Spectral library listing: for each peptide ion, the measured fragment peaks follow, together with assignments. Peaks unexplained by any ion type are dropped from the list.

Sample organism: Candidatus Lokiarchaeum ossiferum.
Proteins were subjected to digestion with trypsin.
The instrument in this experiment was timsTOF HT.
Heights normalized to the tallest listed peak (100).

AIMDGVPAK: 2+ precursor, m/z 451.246
245.132	1	int(IM)
272.125	4	int(DGV)
304.093	3	int(MDG)
315.201	41	y3+
414.270	3	y4+
415.719	2	y8++
471.292	14	y5+
586.320	49	y6+
699.346	2	y7-H2O+
717.359	100	y7+
830.445	4	y8+
Est. probability: 99%

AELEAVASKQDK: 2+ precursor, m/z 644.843
201.085	8	b2+
243.132	11	int(EL)
244.132	5	y2-H2O+
372.179	8	int(ELE)
425.203	5	b4-H2O+
479.251	6	y9-H2O++
486.257	6	a5+
488.256	7	y9++
501.267	4	y4-NH3+
514.253	33	b5+
518.285	11	y4+
544.799	43	y10++
571.786	4	b11++
588.307	6	y5-NH3+
600.811	5	y11-NH3++
605.324	31	y5+
609.326	6	y11++
613.319	11	b6+
658.355	6	y6-H2O+
676.364	100	y6+
775.433	71	y7+
846.467	78	y8+
975.508	40	y9+
1088.602	11	y10+
Est. probability: 99%

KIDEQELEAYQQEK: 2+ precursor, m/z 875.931
357.214	19	b3+
386.201	12	y3-H2O+
404.211	16	y3+
486.253	31	b4+
532.278	35	y4+
614.318	21	b5+
624.783	17	y10-NH3++
695.338	13	y5+
743.362	38	b6+
766.376	100	y6+
856.443	18	b7+
866.907	20	parent-H2O++
867.424	94	parent-NH3++
895.417	65	y7+
1008.497	15	y8+
1009.497	18	y8+ 13C
1056.508	13	b9+
1137.548	26	y9+
1219.589	19	b10+
1265.599	18	y10+
1347.646	22	b11+
1509.666	11	y12+
Est. probability: 99%

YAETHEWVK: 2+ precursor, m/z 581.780
201.085	7	int(AE)
235.104	5	b2+
364.149	13	b3+
400.211	5	y6++
432.257	11	y3+
455.726	15	y7-H2O++
464.723	14	y7++
497.199	6	int(ETHE)
500.247	56	y8++
554.237	8	int(THEW)
561.301	22	y4+
572.773	32	parent-H2O++
574.259	8	a5+
584.248	6	b5-H2O+
602.256	8	b5+
680.353	5	y5-H2O+
698.359	48	y5+
731.299	30	b6+
799.409	76	y6+
910.435	10	y7-H2O+
917.375	35	b7+
928.451	100	y7+
999.488	67	y8+
1016.445	44	b8+
Est. probability: 99%

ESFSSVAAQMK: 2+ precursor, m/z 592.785
346.138	11	b3-H2O+
406.210	18	y3+
477.255	19	y4+
484.748	8	y9++
548.287	81	y5+
584.280	12	parent-NH3++
647.349	49	y6+
690.308	9	b7-H2O+
734.387	85	y7+
821.416	100	y8+
968.487	15	y9+
Est. probability: 99%

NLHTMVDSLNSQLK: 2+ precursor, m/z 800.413
365.190	40	b3+
466.240	13	b4+
475.285	4	y4+
579.275	3	b5-H2O+
589.325	7	y5+
597.282	17	b5+
668.357	3	a6+
670.820	4	b12++
677.843	19	y12-H2O++
678.331	4	b6-H2O+
686.851	100	y12++
696.353	31	b6+
702.414	9	y6+
734.387	7	y13-H2O++
789.448	17	y7+
791.408	43	parent-H2O++
791.905	61	parent-NH3++
811.377	8	b7+
898.416	3	b8+
904.467	29	y8+
1003.546	21	y9+
1134.591	18	y10+
1235.630	28	y11+
Est. probability: 99%